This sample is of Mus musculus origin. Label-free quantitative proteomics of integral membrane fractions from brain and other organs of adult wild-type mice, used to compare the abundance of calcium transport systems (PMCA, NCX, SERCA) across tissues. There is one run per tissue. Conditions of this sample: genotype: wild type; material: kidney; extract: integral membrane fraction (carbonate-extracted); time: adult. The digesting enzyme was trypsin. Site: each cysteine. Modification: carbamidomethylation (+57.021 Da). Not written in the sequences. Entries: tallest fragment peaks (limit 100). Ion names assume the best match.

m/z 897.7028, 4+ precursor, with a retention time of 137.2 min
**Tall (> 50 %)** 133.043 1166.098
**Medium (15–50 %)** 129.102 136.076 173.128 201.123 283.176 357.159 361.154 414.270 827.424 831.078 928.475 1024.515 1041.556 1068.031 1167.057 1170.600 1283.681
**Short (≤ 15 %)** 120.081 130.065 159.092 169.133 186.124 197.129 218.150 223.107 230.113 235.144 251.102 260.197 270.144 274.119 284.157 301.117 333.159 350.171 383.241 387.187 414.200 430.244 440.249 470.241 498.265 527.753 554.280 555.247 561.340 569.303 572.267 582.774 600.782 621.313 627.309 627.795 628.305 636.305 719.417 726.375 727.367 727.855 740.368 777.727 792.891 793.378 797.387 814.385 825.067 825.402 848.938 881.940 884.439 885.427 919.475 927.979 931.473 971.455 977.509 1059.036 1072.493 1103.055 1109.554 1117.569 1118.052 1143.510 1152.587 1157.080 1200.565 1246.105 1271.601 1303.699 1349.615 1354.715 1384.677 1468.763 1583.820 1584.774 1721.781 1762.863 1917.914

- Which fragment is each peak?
  y8 928.475
y1-H2O 129.102
y10 1170.600
y9 1041.556
y11 1283.681
y7 827.424
Y immonium 136.076
y9-NH3 1024.515
y17 2+ 927.979
y5 627.309
b12 1271.601
b12 2+ 636.305
W immonium 159.092
b8 884.439
y18 2+ 977.509
b12-NH3 2+ 627.795
y3 383.241
y17-NH3 2+ 919.475
y4 498.265
b14-H2O 2+ 727.367
y19 2+ 1059.036
y12 1354.715
y13 1468.763
b6 740.368
b11 1200.565
b7 797.387
b4 440.249
y6 726.375
b11 2+ 600.782
b9 971.455
ALDN internal 414.200
SYV internal 350.171
b10-H2O 2+ 527.753
y15 2+ 848.938
b10 1072.493
SALD internal 387.187
b13 1384.677
b14-NH3 2+ 727.855
y10-H2O 1152.587

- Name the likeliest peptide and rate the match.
  KPDVNWGSSTQALSYVSALDNALELTTVEDHVK (99%)

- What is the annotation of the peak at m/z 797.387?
  m/z 797.387 is assigned as b7, that is, the first 7 residues (KPDVNWG), charge 1+.

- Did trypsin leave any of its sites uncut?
  None were missed.